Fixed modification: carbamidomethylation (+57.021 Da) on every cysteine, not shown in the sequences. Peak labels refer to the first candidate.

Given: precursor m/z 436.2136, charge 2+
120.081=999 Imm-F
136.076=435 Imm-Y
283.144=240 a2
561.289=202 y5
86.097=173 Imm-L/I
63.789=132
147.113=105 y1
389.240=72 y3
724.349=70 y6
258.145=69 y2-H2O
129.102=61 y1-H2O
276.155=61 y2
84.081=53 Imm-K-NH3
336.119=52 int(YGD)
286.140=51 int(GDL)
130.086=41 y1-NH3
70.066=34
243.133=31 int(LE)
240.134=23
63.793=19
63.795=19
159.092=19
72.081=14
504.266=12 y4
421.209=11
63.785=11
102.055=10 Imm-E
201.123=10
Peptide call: FYGDLEK
Match confidence: 99%
Could also be: none close
Calculated monoisotopic mass: 870.4123 Da | Mass error: +0.4 ppm | Organism: Mus musculus | Order taken from the database: none

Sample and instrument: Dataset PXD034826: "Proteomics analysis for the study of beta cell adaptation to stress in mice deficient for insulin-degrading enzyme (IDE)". The sample material stems from Mus musculus. Recorded for this sample: strain: NOD; material: pancreatic islets. Digestion protease: trypsin. Mass spectrometer used: timsTOF. Fragments with a clear isotope pattern were recalculated as singly charged ions.